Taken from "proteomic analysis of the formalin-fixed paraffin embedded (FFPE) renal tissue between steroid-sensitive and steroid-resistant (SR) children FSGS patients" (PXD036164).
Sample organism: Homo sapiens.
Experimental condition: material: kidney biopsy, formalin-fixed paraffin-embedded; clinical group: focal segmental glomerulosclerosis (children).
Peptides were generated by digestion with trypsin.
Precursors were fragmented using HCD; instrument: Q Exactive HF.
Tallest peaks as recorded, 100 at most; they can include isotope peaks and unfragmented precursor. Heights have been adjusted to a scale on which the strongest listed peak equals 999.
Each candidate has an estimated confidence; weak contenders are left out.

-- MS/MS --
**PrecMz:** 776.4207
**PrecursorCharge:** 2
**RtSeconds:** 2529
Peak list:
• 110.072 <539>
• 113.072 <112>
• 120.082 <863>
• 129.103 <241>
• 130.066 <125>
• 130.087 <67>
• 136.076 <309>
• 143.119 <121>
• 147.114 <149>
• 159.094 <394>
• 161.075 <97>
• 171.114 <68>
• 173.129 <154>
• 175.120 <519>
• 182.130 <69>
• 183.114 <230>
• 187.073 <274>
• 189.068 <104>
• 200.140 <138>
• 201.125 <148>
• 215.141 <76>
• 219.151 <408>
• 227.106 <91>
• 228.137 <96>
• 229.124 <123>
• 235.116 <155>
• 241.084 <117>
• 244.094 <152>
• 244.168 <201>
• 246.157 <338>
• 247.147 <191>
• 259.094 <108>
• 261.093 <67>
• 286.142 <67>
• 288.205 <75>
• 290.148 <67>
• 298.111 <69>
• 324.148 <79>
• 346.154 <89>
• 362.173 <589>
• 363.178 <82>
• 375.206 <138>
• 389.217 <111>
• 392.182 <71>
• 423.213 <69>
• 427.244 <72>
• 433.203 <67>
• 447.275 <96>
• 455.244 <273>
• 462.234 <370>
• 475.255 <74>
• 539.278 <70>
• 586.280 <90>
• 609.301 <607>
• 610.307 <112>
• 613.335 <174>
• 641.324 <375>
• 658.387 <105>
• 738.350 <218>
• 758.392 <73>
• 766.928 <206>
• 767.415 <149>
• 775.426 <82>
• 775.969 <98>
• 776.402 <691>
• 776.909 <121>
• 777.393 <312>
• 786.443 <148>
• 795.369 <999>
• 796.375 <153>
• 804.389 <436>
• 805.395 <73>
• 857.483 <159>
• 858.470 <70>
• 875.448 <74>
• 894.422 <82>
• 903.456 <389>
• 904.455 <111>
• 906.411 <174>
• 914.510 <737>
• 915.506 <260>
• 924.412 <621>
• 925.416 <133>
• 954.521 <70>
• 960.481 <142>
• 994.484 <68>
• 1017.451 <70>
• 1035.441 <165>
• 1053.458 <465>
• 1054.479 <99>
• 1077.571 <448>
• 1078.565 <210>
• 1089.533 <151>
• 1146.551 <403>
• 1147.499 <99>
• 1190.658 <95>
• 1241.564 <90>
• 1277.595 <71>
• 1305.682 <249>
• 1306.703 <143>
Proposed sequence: FVDLYGAQK[Formyl]IVDR
Estimated confidence: high, 90%
Modifications: formylation on K9; Molecular formula: C71H110N18O21; Error: +11.3 ppm; Intensity explained: 29%; Protein: Trifunctional enzyme subunit alpha, mitochondrial (HADHA, P40939); Organism: Homo sapiens; Precursor neutral mass: 1550.827 Da; Order taken from the database: F1-V2, K9-I10
Marked peaks: y(1) = 175.120; y(2) = 290.148; y(3) = 389.217; y(5) = 658.387; y(6) = 786.443; y(7) = 857.483; y(8) = 914.510; y(9) = 1077.571; y(9)^2 = 539.278; y(10) = 1190.658; y(11) = 1305.682; b(2) = 247.147; b(3) = 362.173; b(4) = 475.255; b(8) = 894.422; a(2) = 219.151; precursor-H2O^2 = 767.415; int DLY = 392.182; immonium F = 120.082; immonium Y = 136.076; b(3) isotope = 363.178; y(8) isotope = 915.506; y(9) isotope = 1078.565